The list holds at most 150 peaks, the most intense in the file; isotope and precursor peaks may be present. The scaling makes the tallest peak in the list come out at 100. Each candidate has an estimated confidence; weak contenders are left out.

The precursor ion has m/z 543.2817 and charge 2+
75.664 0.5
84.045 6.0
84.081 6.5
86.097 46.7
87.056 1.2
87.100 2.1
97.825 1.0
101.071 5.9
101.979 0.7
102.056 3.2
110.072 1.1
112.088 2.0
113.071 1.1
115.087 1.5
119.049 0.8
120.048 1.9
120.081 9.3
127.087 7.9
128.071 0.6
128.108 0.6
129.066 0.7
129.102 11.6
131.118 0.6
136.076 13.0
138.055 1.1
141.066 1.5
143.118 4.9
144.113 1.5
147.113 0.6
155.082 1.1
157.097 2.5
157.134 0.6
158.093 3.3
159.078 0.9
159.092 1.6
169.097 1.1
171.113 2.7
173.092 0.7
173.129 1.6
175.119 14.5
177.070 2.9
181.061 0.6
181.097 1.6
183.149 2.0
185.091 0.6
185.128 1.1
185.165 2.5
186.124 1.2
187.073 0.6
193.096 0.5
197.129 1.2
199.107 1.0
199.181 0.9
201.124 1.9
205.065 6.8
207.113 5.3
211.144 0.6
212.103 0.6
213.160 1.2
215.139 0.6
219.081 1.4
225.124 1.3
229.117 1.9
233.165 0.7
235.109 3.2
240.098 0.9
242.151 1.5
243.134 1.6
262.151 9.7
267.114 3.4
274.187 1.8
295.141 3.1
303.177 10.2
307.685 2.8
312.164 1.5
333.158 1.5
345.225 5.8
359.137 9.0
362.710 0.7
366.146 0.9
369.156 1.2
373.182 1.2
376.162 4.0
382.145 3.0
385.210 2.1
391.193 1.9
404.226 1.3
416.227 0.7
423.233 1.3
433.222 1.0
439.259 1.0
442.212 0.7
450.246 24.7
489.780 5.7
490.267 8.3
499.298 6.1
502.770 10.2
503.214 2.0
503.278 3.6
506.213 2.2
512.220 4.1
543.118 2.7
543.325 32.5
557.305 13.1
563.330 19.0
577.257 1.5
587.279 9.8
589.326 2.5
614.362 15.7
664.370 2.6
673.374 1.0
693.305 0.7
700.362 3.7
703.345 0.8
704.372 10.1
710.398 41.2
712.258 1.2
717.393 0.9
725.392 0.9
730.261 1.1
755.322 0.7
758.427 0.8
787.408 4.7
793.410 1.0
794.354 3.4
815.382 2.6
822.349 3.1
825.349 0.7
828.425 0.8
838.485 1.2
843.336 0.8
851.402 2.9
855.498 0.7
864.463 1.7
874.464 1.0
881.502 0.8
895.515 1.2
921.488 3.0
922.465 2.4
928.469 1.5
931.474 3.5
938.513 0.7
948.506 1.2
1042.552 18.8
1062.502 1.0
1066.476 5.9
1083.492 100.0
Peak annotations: 175.119 (y1); 303.177 (y3); 450.246 (y4); 563.330 (y5); 710.398 (y6); 881.502 (y7); 938.513 (y8); 205.065 (b2); 376.162 (b3); 158.093 (y1-NH3); 433.222 (y4-NH3); 921.488 (y8-NH3); 141.066 (b2-CH4SO); 312.164 (b3-CH4SO); 359.137 (b3-NH3); 120.048 (a1); 177.070 (a2); 86.097 (imm L/I); 112.088 (imm R-NH3); 120.081 (imm F); 87.100 (imm L/I 13C)
Ranking:
1. M(+15.99)GK(+43.01)FIFGAR - strong, 85%
Matched intensity: 30%
Bonds covered: 7 of 8
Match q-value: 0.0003
From protein: Small ribosomal subunit protein uS2 (rpsB, O82850)
Observed mass: 1084.549 Da
Order not shown by the fragments: G7-A8

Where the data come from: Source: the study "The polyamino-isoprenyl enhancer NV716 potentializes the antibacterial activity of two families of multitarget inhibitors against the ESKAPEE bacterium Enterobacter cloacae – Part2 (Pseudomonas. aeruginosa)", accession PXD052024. The sample originates from Pseudomonas aeruginosa BWHPSA046. Recorded for this sample: strain: PAO1; material: total cell lysate; extract: streptavidin enrichment of desthiobiotin-clicked proteins. Enzyme: trypsin. What were the spectra measured on? Q Exactive Plus. The software merged each recognised isotope cluster into one peak at charge 1.